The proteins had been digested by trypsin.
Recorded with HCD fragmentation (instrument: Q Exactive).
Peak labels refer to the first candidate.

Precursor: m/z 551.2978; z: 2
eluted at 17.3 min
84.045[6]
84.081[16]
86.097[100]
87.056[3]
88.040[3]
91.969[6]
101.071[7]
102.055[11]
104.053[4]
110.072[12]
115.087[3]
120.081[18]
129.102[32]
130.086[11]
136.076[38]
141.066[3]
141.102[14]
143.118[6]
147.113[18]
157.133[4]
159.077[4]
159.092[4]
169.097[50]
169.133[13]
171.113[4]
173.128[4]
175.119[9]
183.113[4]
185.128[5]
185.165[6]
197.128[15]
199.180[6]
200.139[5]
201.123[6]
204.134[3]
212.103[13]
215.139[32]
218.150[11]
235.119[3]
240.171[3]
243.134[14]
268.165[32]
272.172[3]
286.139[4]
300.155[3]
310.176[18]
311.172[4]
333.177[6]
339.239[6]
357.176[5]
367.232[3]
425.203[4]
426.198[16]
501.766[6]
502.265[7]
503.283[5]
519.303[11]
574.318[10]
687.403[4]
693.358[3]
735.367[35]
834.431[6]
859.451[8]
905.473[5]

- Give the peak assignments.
  Imm-K-17 = 84.08; Imm-N = 87.06; Imm-D = 88.04; y1-18 = 129.10; y1-17 = 130.09; Imm-Y = 136.08; y1 = 147.11; a2 = 169.13; b2 = 197.13; a3 = 240.17; b3 = 268.17; y2 = 310.18; int. VPN = 311.17; a4 = 339.24; b4 = 367.23; y3 = 425.20; int. PNVD = 426.20; y9^2 = 501.77; y9^2 isotope = 502.27; y6 = 735.37; y7 = 834.43; y8 = 905.47

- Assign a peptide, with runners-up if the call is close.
  1. VPAVPNVDYK [very likely, 90%]

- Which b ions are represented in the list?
  b2, b3 and b4.